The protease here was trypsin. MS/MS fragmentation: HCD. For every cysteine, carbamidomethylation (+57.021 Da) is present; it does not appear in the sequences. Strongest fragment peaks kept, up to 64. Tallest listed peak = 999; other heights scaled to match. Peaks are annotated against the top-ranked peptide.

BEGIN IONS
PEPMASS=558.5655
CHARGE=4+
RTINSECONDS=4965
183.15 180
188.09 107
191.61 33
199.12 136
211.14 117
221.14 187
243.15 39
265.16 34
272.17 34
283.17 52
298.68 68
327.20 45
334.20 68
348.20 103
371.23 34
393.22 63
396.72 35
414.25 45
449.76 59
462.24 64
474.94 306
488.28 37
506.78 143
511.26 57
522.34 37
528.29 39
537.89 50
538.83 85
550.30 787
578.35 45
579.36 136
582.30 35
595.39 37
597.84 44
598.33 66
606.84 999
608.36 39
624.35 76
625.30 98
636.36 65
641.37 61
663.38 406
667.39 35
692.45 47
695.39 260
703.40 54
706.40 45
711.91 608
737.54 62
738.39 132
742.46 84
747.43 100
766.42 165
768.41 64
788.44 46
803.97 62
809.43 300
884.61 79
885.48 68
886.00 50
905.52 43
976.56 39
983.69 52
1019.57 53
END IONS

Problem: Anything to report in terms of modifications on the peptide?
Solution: Yes. Present: carbamylation on the N-terminus.

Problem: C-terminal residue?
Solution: Arginine, written R.

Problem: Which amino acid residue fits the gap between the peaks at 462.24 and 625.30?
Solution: Subtraction gives 163.06, which matches the residue mass of tyrosine (Y) (163.06).

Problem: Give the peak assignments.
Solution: 606.84: y11^2 | 550.30: y10^2 | 711.91: y13^2 | 663.38: y12^2 | 474.94: y13^3 | 809.43: b7 | 695.39: internal PLHYLA | 183.15: internal PL-CO | 506.78: y9^2 | 738.39: b6 | 211.14: internal PL | 747.43: y14^2 | 625.30: b5 | 624.35: internal PLHYL | 598.33: y11-NH3^2 | 636.36: y17^3 | 768.41: y7-NH3 | 462.24: b4 | 393.22: y7^2 | 803.97: y15^2 | 449.76: y8^2 | 511.26: internal PLHY | 703.40: y13-NH3^2 | 1019.57: b9 | 706.40: y19^3 | 597.84: y11-H2O^2

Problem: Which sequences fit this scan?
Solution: (+43.01)-APLHYLAPLLSNLSQRPAAR
Conf.: firm, 99%

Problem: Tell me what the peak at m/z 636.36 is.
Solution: m/z 636.36 is assigned as y17^3, that is, the last 17 residues (HYLAPLLSNLSQRPAAR), charge 3+.